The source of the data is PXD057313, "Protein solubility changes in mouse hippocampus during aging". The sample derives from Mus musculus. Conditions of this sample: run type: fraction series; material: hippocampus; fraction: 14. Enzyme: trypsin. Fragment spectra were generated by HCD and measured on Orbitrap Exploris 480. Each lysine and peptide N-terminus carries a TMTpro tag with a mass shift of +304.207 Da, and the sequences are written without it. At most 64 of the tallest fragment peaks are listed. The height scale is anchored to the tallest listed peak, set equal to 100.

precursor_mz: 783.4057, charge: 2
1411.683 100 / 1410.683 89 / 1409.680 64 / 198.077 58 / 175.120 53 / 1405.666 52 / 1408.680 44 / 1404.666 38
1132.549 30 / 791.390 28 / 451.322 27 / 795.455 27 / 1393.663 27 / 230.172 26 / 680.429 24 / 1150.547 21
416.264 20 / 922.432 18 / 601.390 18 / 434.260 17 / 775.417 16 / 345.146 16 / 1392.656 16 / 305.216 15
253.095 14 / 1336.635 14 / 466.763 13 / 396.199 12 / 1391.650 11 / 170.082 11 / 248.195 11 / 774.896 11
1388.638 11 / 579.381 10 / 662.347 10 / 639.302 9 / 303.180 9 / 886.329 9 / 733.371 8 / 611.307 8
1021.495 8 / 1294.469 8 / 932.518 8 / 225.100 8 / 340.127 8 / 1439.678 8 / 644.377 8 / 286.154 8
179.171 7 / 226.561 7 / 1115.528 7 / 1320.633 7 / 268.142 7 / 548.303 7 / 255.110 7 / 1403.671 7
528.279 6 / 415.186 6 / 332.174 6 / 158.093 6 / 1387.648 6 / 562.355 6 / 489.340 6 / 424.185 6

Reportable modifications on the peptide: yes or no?
No, none to report.

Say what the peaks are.
y1 +R (175.120) | y2 +Q (303.180) | y3 +L (416.264) | y5 +VE (644.377) | y6 +M (775.417) | y9 +NNE (1132.549) | b1 +E (434.260) | b2 +N (548.303) | b3 +N (662.347) | b4 +E (791.390) | b5 +M (922.432) | b6 +V (1021.495) | b7 +E (1150.547) | y1-NH3 (158.093) | y2-NH3 (286.154) | y4-NH3 (528.279) | y9-NH3 (1115.528) | parent-NH3(2+) (774.896) | intact tag (305.216)

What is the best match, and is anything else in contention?
ENNEMVELQR
Reliability: very strong

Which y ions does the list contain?
y1, y2, y3, y5, y6 and y9.

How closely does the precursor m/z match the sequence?
The error is +8.2 ppm relative to the theoretical m/z of 783.3993.